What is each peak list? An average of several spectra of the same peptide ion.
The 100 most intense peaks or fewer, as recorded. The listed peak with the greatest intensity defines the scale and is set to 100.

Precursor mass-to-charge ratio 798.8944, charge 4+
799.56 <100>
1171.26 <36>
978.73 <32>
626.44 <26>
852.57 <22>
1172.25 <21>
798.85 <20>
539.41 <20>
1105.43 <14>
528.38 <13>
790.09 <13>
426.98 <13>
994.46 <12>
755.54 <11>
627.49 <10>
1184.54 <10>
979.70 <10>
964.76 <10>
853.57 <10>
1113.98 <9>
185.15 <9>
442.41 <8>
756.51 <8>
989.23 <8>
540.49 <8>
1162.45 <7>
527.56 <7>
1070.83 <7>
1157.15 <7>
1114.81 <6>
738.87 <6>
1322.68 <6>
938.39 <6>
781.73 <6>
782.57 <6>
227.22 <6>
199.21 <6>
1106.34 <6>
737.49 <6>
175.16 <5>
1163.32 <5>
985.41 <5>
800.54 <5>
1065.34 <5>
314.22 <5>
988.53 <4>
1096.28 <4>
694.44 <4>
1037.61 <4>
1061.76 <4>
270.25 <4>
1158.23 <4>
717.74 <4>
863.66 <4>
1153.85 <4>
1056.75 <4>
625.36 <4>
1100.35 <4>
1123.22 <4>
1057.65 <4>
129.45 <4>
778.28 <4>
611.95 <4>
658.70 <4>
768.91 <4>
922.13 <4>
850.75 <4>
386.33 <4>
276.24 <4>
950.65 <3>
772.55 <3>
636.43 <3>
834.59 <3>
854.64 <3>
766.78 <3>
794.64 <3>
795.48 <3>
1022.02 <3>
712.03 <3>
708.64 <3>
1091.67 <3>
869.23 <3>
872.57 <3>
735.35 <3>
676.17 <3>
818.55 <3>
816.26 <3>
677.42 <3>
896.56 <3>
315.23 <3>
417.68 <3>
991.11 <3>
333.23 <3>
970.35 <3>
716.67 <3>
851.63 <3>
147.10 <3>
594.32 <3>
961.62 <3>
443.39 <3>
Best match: LVNYDEDSRPARPELAEPSSNPESPPVAR - 0.99
Bond coverage: 9 of 28
Assigned peaks:
b21²⁺	1171.26
b17²⁺	978.73
y6	626.44
y8	852.57
y5	539.41
b20-H2O²⁺ or b20-NH3²⁺	1105.43
y8²⁺	426.98
y27³⁺	994.46
y7	755.54
y6 13C	627.49
y8 13C	853.57
y4	442.41
y5 13C	540.49
y10²⁺	527.56
b19²⁺	1070.83
y7-H2O	737.49
y1	175.16
b19-H2O²⁺	1061.76
y5²⁺	270.25
prec-H2O⁴⁺	794.64
y4 13C	443.39

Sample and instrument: Sample: Zea mays. Dissociation method: HCD. MS2 resolution: low (0.5 m/z tolerance).